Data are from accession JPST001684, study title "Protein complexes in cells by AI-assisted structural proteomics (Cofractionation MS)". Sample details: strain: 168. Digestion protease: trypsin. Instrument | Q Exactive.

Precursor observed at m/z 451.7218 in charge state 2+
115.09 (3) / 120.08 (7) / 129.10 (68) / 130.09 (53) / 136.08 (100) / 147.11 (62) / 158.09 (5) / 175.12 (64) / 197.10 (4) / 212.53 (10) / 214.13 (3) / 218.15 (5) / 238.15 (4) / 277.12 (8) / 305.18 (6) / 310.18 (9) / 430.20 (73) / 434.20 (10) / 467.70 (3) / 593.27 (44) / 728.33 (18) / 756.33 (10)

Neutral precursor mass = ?
901.429 Da, which is the difference m/z − 1.00728 multiplied by 2.

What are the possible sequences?
GRTDYYK (firm)

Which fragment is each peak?
y_1 +K at 147.11 | y_2 +Y at 310.18 | b_2 +GR at 214.13 | b_4 +TD at 430.20 | b_5 +Y at 593.27 | b_6 +Y at 756.33 | y_1-18 at 129.10 | y_1-17 at 130.09 | b_2-17 at 197.10 | a_6 at 728.33 | imm Y at 136.08

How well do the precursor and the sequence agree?
With a calculated m/z of 451.7220, the error comes to -0.4 ppm.

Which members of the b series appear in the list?
b2, b4, b5 and b6.

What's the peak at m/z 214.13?
The ion b_2 gives the peak at m/z 214.13; it corresponds to the first 2 residues (GR), charge 1+.